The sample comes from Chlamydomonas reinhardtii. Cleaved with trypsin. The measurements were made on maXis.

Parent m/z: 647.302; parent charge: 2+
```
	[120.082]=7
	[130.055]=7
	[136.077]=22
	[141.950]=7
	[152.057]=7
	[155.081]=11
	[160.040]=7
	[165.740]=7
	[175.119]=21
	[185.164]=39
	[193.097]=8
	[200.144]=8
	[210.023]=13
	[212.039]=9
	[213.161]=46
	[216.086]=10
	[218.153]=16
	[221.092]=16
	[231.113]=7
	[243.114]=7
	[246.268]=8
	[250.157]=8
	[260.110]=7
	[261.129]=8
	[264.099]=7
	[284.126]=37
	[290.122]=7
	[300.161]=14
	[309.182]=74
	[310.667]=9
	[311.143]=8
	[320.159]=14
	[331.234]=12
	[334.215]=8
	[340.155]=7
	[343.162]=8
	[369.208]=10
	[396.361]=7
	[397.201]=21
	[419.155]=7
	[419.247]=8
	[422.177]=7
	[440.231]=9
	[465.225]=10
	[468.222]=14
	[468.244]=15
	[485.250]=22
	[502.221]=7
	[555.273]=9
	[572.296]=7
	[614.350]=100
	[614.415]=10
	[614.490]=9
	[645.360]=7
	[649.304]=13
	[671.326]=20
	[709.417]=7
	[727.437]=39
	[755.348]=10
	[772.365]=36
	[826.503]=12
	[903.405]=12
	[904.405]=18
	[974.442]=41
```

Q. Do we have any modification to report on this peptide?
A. No, there is none to report.

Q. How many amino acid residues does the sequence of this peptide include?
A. 11 residues in total.

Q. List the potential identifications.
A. YGVAMTGEFYR
Estimated confidence: high
Alternative assignments: -

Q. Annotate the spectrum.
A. 120.082 (immonium F), 136.077 (immonium Y), 175.119 (y1), 193.097 (a2), 221.092 (b2), 320.159 (b3), 468.222 (y3-NH3), 485.250 (y3), 772.365 (y6), 903.405 (y7), 974.442 (y8)

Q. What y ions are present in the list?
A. y1, y3, y6, y7 and y8.

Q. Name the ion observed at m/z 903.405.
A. Peak m/z 903.405 -> y7: the last 7 residues (MTGEFYR), charge 1+.